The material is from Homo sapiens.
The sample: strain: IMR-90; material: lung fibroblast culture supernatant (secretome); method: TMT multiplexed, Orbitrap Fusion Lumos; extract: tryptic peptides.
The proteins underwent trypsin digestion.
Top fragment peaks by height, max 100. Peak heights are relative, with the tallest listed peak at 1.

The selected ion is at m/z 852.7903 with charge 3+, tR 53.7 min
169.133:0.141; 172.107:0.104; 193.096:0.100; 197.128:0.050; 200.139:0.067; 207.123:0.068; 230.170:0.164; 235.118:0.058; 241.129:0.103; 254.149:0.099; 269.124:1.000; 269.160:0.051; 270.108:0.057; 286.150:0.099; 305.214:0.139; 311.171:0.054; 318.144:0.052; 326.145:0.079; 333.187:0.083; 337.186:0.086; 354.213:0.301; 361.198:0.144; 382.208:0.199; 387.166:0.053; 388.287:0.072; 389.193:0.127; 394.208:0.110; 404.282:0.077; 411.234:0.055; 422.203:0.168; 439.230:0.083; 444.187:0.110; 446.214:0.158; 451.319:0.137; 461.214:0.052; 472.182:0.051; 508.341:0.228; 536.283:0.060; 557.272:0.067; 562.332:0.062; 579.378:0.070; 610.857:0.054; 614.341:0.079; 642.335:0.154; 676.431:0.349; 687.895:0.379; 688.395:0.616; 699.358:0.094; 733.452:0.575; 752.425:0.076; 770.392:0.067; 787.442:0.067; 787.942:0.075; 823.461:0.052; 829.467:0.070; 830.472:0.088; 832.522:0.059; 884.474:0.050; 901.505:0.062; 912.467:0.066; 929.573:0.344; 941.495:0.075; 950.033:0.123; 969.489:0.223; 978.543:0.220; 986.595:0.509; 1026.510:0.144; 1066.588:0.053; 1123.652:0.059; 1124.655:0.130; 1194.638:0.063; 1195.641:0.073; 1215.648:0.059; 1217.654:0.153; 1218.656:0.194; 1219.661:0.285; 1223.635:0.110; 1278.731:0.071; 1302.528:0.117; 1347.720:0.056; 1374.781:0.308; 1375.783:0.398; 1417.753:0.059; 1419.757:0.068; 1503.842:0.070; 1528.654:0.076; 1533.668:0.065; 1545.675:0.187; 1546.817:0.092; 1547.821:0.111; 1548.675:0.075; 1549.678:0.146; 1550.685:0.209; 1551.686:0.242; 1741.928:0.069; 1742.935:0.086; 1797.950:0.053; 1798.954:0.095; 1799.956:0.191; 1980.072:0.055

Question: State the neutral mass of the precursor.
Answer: 2555.349 Da, i.e. (m/z − 1.00728) × 3.

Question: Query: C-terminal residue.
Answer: That is lysine (K).

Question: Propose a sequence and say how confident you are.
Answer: GYPGNIGPVGAAGAPGPHGPVGPAGK(+304.21) - 99%

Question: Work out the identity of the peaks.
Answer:
* 269.12 = int(PGN)
* 688.40 = y12^2 isotope
* 733.45 = y5
* 986.60 = y8
* 1375.78 = y12 isotope
* 687.90 = y12^2
* 676.43 = y4
* 929.57 = y7
* 1374.78 = y12
* 508.34 = y2
* 382.21 = int(PGNI)
* 446.21 = int(PGPHG)
* 305.21 = whole tag
* 451.32 = y1
* 389.19 = int(PGPH)
* 193.10 = a2
* 254.15 = int(GPV)
* 439.23 = int(PGNIG)
* 787.94 = y15^2 isotope
* 579.38 = y3
* 787.44 = y15^2
* 562.33 = y9^2
* 536.28 = int(PGNIGP)
* 1123.65 = y9
* 832.52 = y6
* 311.17 = int(GPVG)
* 610.86 = y10^2
* 318.14 = b3
* 472.18 = b5-NH3

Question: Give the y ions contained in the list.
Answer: y1, y2, y3, y4, y5, y6, y7, y8, y9, y10, y12 and y15.